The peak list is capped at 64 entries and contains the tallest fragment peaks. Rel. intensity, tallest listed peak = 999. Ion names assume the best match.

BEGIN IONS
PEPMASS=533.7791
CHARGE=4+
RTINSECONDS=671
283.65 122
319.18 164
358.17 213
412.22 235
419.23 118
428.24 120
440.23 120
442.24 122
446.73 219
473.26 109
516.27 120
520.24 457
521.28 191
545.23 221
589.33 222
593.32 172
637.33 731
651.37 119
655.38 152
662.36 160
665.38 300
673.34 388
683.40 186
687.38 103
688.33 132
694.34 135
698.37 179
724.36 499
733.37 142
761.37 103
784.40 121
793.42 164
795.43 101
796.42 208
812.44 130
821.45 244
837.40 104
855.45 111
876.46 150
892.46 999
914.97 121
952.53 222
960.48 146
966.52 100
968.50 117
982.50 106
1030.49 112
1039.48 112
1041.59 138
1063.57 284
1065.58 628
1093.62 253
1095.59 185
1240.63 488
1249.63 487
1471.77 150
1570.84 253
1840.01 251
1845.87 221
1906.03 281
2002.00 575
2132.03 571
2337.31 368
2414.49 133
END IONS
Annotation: 412.22 y4 | 637.33 y6 +PQ | 319.18 y6^2+ | 724.36 y7 +S | 795.43 y8 +A | 892.46 y9 +P | 446.73 y9^2+ | 1039.48 y10 +M[Oxidation] | 520.24 y10^2+ | 1249.63 y12 +PI | 966.52 y18^2+ | 545.23 b5 | 673.34 b6 +K | 442.24 b8^2+ +PI | 1093.62 b10 +PI | 1240.63 b11 +M[Oxidation] | 1906.03 b18 | 1570.84 y15-17 | 358.17 int(PIM[Oxidation]) | 473.26 int(EKSK)
Call: AEEKSKPIPIM[Oxidation]PASPQKGHA (0.99)
Modifications: oxidation on M11
Elemental formula: C93H154N26O29S
Monoisotopic mass: 2131.1096 Da
Intensity explained: 43%
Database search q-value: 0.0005
Protein match: Dynamin-1-like protein (Dnm1l, O35303)
Protein's organism: Rattus norvegicus
Observed mass: 2131.087 Da

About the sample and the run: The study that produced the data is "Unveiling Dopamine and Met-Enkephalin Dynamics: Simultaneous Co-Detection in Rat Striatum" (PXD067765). Material from Rattus norvegicus was analysed. Fast-scan cyclic voltammetry at carbon microelectrodes was used to co-detect dopamine and met-enkephalin release in rat striatal slices under electrical stimulation of varying parameters. Peptides released from slices were captured on C18 microbeads and analysed by mass spectrometry to validate the enkephalin signals. Sample details: material: striatal slice releasate; extract: C18 microbead capture. The analysis was done without digesting the sample with a protease. Data were collected on timsTOF Pro 2.